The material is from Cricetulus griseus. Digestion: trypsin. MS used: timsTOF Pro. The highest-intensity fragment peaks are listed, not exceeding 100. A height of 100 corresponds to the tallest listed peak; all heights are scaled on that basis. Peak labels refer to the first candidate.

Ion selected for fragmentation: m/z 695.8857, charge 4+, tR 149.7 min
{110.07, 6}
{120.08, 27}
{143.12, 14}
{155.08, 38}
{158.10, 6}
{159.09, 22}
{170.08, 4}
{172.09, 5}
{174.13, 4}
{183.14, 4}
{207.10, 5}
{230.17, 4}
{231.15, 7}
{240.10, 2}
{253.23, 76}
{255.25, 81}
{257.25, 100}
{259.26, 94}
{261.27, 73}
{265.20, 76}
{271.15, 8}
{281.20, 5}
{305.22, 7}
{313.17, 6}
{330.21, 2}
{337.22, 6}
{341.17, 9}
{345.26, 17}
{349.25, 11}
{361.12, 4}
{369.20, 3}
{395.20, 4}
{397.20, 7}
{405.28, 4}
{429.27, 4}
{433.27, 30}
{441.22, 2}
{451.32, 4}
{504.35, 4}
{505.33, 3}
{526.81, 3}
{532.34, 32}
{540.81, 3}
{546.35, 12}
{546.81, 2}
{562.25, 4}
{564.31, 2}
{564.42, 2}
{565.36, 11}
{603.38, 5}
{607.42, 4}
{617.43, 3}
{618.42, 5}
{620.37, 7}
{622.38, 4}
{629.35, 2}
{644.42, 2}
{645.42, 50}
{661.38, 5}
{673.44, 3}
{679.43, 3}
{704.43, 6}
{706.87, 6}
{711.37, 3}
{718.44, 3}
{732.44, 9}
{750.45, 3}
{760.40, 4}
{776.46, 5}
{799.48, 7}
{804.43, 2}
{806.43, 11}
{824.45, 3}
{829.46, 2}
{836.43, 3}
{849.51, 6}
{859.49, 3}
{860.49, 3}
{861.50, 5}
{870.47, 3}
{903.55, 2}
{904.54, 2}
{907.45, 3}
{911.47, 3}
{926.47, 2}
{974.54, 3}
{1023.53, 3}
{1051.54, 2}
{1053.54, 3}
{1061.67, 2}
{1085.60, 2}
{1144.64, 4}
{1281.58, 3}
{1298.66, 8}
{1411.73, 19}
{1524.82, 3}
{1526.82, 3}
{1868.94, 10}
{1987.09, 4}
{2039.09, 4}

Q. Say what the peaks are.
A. y2 at 607.42, y8 at 1298.66, y9 at 1411.73, y10 at 1524.82, y11 2+ at 806.43, y12 2+ at 870.47, y13 at 1868.94, b1 at 433.27, b2 at 532.34, b3 at 645.42, y4-NH3 at 776.46, y13-NH3 2+ at 926.47, a1 at 405.28, a2 at 504.35, a3 at 617.43

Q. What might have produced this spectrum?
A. [+304.2071]-QVIPGLEQSLLDMC[+57.0215]VGEK[+304.2071]R (high, 99%)